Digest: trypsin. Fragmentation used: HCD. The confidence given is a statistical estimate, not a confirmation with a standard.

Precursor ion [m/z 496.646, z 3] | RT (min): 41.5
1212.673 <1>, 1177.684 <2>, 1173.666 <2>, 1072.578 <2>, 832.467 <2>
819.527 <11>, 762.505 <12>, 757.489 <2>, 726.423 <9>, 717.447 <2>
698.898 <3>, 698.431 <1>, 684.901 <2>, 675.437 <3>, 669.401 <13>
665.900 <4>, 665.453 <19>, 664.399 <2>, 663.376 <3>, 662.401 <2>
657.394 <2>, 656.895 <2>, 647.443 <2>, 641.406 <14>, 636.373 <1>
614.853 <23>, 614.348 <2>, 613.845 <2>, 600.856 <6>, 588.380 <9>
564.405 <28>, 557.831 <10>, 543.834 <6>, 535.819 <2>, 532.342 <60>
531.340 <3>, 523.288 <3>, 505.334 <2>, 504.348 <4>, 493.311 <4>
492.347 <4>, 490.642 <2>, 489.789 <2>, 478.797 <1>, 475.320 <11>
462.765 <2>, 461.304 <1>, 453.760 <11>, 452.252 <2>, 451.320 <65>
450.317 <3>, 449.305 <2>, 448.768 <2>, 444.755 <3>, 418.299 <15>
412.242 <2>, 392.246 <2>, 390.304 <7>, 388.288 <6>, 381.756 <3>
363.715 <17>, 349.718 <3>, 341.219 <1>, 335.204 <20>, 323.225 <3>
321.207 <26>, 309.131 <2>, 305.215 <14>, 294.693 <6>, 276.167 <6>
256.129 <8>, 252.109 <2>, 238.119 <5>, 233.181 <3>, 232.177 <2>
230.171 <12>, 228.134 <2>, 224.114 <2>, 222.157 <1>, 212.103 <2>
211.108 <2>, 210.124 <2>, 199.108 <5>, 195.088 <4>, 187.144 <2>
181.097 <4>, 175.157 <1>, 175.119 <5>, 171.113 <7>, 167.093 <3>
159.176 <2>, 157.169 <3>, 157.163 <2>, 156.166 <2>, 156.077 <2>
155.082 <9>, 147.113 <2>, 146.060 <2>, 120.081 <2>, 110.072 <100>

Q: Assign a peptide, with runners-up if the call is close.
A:
- (tmtpro)-IGGHGPTLK(tmtpro): 99%

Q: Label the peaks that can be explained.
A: y1 = 451.320, y2 = 564.405, y3 = 665.453, y4 = 762.505, y4²⁺ = 381.756, y5 = 819.527, y6²⁺ = 478.797, y8²⁺ = 535.819, b1 = 418.299, b2 = 475.320, b3 = 532.342, b4 = 669.401, b4²⁺ = 335.204, b5 = 726.423, b5²⁺ = 363.715, b6²⁺ = 412.242, b7²⁺ = 462.765, y3-H2O = 647.443, b7-H2O²⁺ = 453.760, a1 = 390.304, a3 = 504.348, a4 = 641.406, a5 = 698.431, precursor-H2O³⁺ = 490.642, int GP = 155.082, int GH-CO = 167.093, int PT-CO = 171.113, int PT-H2O = 181.097, int GH = 195.088, int PT = 199.108, int GPT-H2O = 238.119, int GGH = 252.109, int GPT = 256.129, int GGHG = 309.131, imm(H) = 110.072, intact tag = 305.215

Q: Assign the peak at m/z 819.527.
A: The peak at m/z 819.527 is assigned to y5, which represents the last 5 residues (GPTLK), charge 1+.

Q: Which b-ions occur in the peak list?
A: b1, b2, b3, b4, b5, b6 and b7.

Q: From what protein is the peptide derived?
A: Thioredoxin reductase 1, cytoplasmic (TXNRD1, Q16881, Homo sapiens), residues 130 to 138.